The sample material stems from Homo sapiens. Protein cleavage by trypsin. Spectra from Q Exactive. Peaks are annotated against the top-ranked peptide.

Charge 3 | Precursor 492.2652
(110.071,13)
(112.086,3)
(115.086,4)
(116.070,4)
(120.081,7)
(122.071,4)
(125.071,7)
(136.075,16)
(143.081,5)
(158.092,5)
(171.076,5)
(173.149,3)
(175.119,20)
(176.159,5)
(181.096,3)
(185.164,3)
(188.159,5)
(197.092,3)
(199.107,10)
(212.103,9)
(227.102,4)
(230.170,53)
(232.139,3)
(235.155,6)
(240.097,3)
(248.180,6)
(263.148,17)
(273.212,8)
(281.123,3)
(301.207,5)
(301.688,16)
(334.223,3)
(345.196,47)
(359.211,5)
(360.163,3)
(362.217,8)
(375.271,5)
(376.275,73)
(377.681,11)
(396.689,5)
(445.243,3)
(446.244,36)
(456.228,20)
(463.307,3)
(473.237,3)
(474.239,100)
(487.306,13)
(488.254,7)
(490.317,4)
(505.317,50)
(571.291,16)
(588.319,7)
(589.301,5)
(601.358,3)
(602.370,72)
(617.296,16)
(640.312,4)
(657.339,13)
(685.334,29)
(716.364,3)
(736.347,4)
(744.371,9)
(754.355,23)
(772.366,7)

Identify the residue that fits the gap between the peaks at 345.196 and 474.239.
Measured gap 129.043 versus residue mass 129.043: a match to glutamate (E).

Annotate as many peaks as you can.
b2 474.239, y1 376.275, y3 602.370, cleaved tag 230.170, y2 505.317, b1 345.196, a2 446.244, b4 685.334, b5-H2O 754.355, b2-H2O 456.228, b3 571.291, y3++ 301.688, a4 657.339, y2-H2O 487.306, internal TP 199.107, a5 744.371, internal PN 212.103, b5 772.366, internal EP 227.102, internal TP-H2O 181.096

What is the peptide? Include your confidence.
1. [TMT6plex]-DEPNSTPEK[TMT6plex] (near certain)

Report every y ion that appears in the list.
y1, y2 and y3.

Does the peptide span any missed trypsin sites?
None were missed.